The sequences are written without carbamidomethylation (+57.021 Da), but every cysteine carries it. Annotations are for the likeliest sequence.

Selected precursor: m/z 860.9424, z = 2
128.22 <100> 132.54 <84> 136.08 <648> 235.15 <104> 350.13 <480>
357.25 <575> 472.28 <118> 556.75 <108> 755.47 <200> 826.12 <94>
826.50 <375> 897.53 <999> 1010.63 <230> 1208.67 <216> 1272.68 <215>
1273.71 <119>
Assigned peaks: 357.25 y_3+ +PLK, 472.28 y_4+ +D, 755.47 y_7+ +GIL, 826.50 y_8+ +A, 897.53 y_9+ +A, 1010.63 y_10+ +I, 1272.68 y_12+ +DM[+15.9949], 350.13 b_3+ +GEY, 136.08 Y immonium
Top hit: GEYVDM[+15.9949]IAAGILDPLK
Chance of being right: 0.99
Molecular formula: C77H125N17O25S
Theoretical neutral mass: 1719.8753 Da
Bonds covered: 8 of 15
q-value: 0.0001
Measured neutral mass: 1719.870 Da
Order not fixed by the main ion series: G1-Y3, D5-M6, G10-L12, P14-K16

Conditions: The sample analysed here came from Verticillium dahliae JR2. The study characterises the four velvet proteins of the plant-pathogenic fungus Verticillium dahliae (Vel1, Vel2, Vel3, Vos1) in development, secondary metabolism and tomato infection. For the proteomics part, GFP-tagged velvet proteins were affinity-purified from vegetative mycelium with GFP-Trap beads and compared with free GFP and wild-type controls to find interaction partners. Experimental condition: strain: JR2; material: mycelium; medium: potato dextrose medium; time: 72 h growth; extract: GFP-Trap affinity pull-down. Proteins were cut into peptides with trypsin. The experiment used Q Exactive HF as its mass spectrometer. Note that fragments of known charge are reported as if singly charged.